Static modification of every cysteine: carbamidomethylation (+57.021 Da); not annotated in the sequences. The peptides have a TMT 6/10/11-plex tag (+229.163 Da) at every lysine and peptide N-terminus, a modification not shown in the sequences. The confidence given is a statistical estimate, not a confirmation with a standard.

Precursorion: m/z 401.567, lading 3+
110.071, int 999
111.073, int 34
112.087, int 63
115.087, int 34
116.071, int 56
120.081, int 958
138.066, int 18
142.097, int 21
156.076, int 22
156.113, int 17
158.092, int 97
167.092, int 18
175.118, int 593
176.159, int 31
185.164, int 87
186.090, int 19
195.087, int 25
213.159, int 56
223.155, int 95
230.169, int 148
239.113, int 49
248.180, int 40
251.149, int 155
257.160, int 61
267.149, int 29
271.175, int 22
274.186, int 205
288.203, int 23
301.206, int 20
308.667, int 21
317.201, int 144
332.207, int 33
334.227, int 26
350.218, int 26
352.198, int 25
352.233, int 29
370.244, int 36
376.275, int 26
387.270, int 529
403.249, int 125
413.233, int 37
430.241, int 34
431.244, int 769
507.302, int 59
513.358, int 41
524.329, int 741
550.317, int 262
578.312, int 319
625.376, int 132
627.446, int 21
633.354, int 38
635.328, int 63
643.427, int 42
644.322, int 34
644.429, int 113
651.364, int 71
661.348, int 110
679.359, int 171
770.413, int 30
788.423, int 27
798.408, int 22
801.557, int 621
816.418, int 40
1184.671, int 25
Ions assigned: immonium H 110.071, immonium F 120.081, b2 431.244, y4 524.329, y1 175.118, y3 387.270, b3 578.312, a3 550.317, y2 274.186, b4 679.359, HL internal 251.149, intact tag 230.169, b1 317.201, y5 625.376, a2 403.249, b4-H2O 661.348, y1-NH3 158.092, HL-CO internal 223.155, LV-CO internal 185.164, a4 651.364, immonium R-NH3 112.087, y2-NH3 257.160, y4-NH3 507.302, LV internal 213.159, TH internal 239.113, b5 816.418, b2-H2O 413.233, y3-NH3 370.244, immonium H M+1 111.073, a5 788.423, HLV internal 350.218, THL internal 352.198, b5-H2O 798.408
Candidate peptides:
* SNFTHLVR (0.99)
Molecular formula: C51[13C]4H88N15[15N]O14 | Calculated mass: 1201.6770 Da | Matched intensity: 82% | Backbone bonds with an ion: 7 of 7 | Neutral mass: 1201.679 Da | Residues the ladder does not order: none

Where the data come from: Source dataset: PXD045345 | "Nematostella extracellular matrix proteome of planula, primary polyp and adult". Species of origin: Nematostella vectensis. Recorded for this sample: material: decellularized mesoglea (extracellular matrix). Digestion protease: trypsin. Instrument: Q Exactive.